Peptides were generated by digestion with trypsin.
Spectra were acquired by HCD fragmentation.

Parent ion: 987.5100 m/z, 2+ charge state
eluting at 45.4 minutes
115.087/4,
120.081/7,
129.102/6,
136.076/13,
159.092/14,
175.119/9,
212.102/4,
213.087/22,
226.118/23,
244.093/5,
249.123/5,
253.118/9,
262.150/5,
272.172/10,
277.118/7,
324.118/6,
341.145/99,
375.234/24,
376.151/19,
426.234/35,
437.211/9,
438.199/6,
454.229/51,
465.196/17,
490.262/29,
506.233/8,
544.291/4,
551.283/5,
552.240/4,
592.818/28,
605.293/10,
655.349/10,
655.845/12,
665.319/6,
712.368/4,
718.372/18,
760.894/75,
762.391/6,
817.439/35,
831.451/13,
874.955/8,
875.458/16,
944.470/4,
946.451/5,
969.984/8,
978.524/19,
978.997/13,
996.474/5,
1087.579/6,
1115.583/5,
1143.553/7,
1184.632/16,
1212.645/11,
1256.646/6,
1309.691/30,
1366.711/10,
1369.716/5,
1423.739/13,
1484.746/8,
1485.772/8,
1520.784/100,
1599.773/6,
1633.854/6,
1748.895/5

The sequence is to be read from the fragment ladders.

The 2+ precursor at m/z 987.5100 corresponds to a neutral mass of 1973.005 Da.

With water plus a proton (19.018) as the starting point, the y ladder from the C-terminus reads:
y1 175.119: +156.101 = R
y2 262.150: +87.031 = S
y3 375.234: +113.084 = L/I
y4 490.262: +115.028 = D
y5 605.293: +115.031 = D
y6 718.372: +113.079 = L/I
y7 831.451: +113.079 = L/I
y8 978.524: +147.073 = F
y9 1115.583: +137.059 = H
y10 1212.645: +97.062 = P
y11 1309.691: +97.046 = P
y12 1366.711: +57.020 = G
y13 1423.739: +57.028 = G
y14 1520.784: +97.045 = P
y15 1633.854: +113.070 = L/I
y16 1748.895: +115.041 = D
Between the last y ion and the whole peptide (MH+): 225.12 = a gap consistent with P + Q

Take a proton (1.007) as the start and read the b series from the N-terminus:
b2 226.118: +225.111 = a gap consistent with P + Q
b3 341.145: +115.027 = D
b4 454.229: +113.084 = L/I
b5 551.283: +97.054 = P
b? 665.319: +114.036 = possibly N, or G + G
b? 1143.553: +478.234 = a gap, not read here
b? 1256.646: +113.093 = L/I
b? 1369.716: +113.070 = L/I
b? 1484.746: +115.030 = D
b? 1599.773: +115.027 = D
How far from the last b ion to MH+ minus water? 356.23 = a gap, not read here

Putting the steps together: [225.111 Da]DLPGGPPHFLLDDLSR. This is not a full sequence. Each L may be isoleucine.

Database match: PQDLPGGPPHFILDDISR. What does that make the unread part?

PQ accounts for the 225.111 gap (calc. 225.111).
Calculated mass 1973.001 Da; observed 1973.005 Da.

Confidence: 99%
Ions assigned: y1+ 175.119; y2+ 262.150; y3+ 375.234; y4+ 490.262; y5+ 605.293; y6+ 718.372; y7+ 831.451; y8+ 978.524; y9+ 1115.583; y10+ 1212.645; y11+ 1309.691; y11++ 655.349; y12+ 1366.711; y13+ 1423.739; y13++ 712.368; y14+ 1520.784; y14++ 760.894; y15+ 1633.854; y15++ 817.439; y16+ 1748.895; y16++ 874.955; b2+ 226.118; b3+ 341.145; b4+ 454.229; b5+ 551.283; b7+ 665.319; b11+ 1143.553; b12+ 1256.646; b13+ 1369.716; b14+ 1484.746; b15+ 1599.773; b3-NH3+ 324.118; a4+ 426.234; precursor-NH3++ 978.997; PGG internal 212.102; QD internal 244.093; immonium F 120.081; y11++ iso1 655.845; y16++ iso1 875.458